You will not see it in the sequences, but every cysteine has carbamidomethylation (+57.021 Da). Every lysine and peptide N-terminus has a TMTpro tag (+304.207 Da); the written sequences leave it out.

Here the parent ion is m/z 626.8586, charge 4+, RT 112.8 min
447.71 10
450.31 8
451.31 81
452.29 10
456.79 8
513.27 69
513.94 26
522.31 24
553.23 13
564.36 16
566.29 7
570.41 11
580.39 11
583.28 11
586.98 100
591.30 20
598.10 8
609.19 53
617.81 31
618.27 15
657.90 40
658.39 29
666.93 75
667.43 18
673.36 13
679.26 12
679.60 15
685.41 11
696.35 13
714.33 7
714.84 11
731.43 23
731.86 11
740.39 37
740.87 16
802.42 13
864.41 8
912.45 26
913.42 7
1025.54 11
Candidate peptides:
1. DYLTDLFPILELGTSAK, probability 99%
Molecular formula: C104[13C]14H188N20[15N]4O34; Theoretical neutral mass: 2503.4071 Da; Precursor error: -0.7 ppm; Share of listed intensity explained: 66%; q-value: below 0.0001; Precursor neutral mass: 2503.405 Da
Annotation: [(451.31, "y1"), (452.29, "y1+i"), (456.79, "b5(2+)"), (513.27, "b6(2+)"), (522.31, "y2"), (566.29, "b2-17"), (583.28, "b2"), (586.98, "b7(2+)"), (609.19, "y3"), (618.27, "y9(2+)"), (657.90, "y10-18(2+)"), (666.93, "y10(2+)"), (696.35, "b3"), (731.43, "y11-18(2+)"), (740.39, "y11(2+)"), (912.45, "b5"), (913.42, "b5+i"), (1025.54, "b6")]

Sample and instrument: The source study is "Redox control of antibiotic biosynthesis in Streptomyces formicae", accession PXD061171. The sample derives from Streptomyces formicae. The sample: material: whole-cell biomass; medium: SFM agar; time: 5 days growth. Protein digestion was performed with trypsin. Instrument: Orbitrap Eclipse (fragmentation by CID). MS2 resolution: low (0.5 m/z tolerance).